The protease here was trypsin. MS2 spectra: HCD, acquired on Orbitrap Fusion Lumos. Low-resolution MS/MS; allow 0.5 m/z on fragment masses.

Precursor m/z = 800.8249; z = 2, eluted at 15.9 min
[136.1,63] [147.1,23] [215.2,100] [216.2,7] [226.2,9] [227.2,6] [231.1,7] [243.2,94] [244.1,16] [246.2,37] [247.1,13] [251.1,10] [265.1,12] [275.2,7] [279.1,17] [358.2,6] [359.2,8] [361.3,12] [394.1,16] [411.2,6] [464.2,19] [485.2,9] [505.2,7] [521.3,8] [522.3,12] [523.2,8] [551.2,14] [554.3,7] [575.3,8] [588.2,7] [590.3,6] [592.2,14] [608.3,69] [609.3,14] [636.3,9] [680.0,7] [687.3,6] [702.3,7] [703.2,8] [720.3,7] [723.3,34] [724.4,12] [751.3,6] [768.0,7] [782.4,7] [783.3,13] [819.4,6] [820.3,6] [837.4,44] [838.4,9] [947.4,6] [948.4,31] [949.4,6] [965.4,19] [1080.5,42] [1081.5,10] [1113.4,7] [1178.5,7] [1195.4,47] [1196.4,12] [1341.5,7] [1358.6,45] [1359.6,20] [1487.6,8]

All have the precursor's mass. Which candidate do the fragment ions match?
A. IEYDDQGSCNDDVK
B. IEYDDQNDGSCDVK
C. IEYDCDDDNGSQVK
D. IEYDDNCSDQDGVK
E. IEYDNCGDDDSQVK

Option B: IEYDDQNDGSCDVK.

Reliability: almost certain
Assigned peaks: 136.1 is imm. Y, 147.1 is y1, 215.2 is a2, 243.2 is b2, 246.2 is y2, 361.3 is y3, 464.2 is y4, 521.3 is b4, 551.2 is y5, 590.3 is y6-H2O, 608.3 is y6, 609.3 is y6 isotope, 636.3 is b5, 680.0 is y12++, 723.3 is y7, 724.4 is y7 isotope, 819.4 is y8-H2O, 837.4 is y8, 838.4 is y8 isotope, 947.4 is y9-H2O, 948.4 is y9-NH3, 949.4 is y9-NH3 isotope, 965.4 is y9, 1080.5 is y10, 1081.5 is y10 isotope, 1178.5 is y11-NH3, 1195.4 is y11, 1196.4 is y11 isotope, 1341.5 is y12-NH3, 1358.6 is y12, 1359.6 is y12 isotope, 1487.6 is y13